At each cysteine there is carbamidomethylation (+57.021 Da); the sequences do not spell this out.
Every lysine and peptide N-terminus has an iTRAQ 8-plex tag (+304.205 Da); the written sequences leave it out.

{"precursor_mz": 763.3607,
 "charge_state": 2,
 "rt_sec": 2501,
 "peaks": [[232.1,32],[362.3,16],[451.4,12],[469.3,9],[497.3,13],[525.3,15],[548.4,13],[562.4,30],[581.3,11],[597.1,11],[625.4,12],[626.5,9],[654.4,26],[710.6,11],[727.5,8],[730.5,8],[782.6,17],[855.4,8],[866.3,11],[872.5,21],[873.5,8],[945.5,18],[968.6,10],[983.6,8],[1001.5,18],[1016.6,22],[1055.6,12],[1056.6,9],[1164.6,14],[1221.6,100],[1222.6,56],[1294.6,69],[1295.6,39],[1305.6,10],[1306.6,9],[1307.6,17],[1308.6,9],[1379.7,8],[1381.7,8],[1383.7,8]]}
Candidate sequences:
#1 GYEQYAYDGR (high)
Precursor mass error: -5.5 ppm; Share of listed intensity explained: 48%; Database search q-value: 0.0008; Observed mass: 1524.707 Da; Residues the ladder does not order: Y7-D8, G9-R10
Peak labels: y(2) at 232.1, b(1) at 362.3, a(2) at 497.3, b(2) at 525.3, y(5) at 581.3, b(3) at 654.4, y(6)-NH3 at 727.5, b(4) at 782.6, y(7)-NH3 at 855.4, y(7) at 872.5, y(7) 13C at 873.5, b(5) at 945.5, y(8) at 1001.5, b(6) at 1016.6, y(9) at 1164.6, b(8) at 1294.6, b(8) 13C at 1295.6

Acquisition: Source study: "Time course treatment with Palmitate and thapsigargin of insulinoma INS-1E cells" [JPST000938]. The sample is from Rattus rattus. The sample: material: INS-1E insulinoma cells; strain: INS-1E. Proteins were cut into peptides with trypsin. Fragmentation: CID; instrument: LTQ Orbitrap Velos. MS2 resolution: low (0.5 m/z tolerance).